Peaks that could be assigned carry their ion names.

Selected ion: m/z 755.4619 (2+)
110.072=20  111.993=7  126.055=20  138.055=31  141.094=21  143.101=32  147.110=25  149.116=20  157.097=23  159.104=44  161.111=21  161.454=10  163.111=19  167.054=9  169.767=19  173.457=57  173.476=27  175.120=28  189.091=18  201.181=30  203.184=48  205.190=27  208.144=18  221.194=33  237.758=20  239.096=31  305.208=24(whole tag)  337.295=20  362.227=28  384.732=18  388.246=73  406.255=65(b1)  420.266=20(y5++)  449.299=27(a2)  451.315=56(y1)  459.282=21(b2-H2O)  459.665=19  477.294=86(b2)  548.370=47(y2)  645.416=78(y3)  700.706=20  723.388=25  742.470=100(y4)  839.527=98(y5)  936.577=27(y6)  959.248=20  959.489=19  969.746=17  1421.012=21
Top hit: (+304.21)-TAPPPPPPK(+304.21), confident, 99%
Formula: C57[13C]14H116N16[15N]2O17 | Calculated monoisotopic mass: 1508.9176 Da | Share of listed intensity explained: 41% | Bond coverage: 8 of 8 | Order not fixed by the main ion series: none

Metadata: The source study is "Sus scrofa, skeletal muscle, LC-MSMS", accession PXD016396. The sample comes from Sus scrofa domesticus. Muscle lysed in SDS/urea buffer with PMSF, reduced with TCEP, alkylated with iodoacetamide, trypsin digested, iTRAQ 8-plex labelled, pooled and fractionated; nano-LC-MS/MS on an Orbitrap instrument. Sample conditions: run type: fraction series; strain: Duroc x Landrace x Large White crossbred; material: longissimus dorsi skeletal muscle; multiplexed diets: control (1.31% lysine), lysine deficiency (0.83% lysine), lysine rescue, pooled reference; fraction: 12. Digestion of the proteins employed trypsin. How were the spectra acquired? On Orbitrap Fusion, using HCD.